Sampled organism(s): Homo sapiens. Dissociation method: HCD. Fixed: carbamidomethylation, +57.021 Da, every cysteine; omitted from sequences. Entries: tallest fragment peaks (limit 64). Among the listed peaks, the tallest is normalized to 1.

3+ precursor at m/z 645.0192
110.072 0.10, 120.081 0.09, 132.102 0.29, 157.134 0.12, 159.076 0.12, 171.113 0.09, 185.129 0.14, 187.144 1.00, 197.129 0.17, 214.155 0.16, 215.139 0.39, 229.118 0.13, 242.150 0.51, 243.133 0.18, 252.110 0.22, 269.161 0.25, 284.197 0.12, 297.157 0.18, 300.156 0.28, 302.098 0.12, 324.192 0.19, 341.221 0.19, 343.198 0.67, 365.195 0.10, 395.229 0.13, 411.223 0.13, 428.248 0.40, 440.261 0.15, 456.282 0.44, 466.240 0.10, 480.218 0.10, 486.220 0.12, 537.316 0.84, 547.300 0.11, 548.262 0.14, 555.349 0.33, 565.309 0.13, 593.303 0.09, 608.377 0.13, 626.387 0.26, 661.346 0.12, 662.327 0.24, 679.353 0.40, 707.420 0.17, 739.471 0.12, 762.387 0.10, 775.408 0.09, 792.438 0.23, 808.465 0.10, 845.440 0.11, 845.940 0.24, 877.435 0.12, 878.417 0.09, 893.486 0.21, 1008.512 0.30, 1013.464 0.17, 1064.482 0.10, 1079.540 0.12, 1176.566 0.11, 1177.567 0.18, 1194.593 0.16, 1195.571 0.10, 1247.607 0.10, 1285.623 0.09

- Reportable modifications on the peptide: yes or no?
  No, none to report.

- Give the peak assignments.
  immonium H	110.072
y1	132.102
AL-CO internal	157.134
VA internal	171.113
AL internal	185.129
a2	187.144
b2-H2O	197.129
b2	215.139
LD internal	229.118
y2-H2O	242.150
y2-NH3	243.133
NH internal	252.110
LVA internal	284.197
PAQ internal	297.157
ALD internal	300.156
DAD internal	302.098
QLV internal	341.221
b3	343.198
INH internal	365.195
y4-NH3	411.223
y4	428.248
b4	456.282
TINH internal	466.240
b5	555.349
y5	565.309
b6-H2O	608.377
b6	626.387
y6-NH3	662.327
y6	679.353
b7	739.471
y7-NH3	775.408
y7	792.438
y8	893.486
y9	1008.512
y10	1079.540
y11-H2O	1176.566

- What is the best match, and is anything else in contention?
  TLQLVALDADTINHPAQL
ID confidence: high

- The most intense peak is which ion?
  The ion a2 accounts for m/z 187.144: the first 2 residues (TL), charge 1+, minus CO.

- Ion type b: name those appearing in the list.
  b2, b3, b4, b5, b6 and b7.

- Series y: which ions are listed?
  y1, y4, y5, y6, y7, y8, y9 and y10.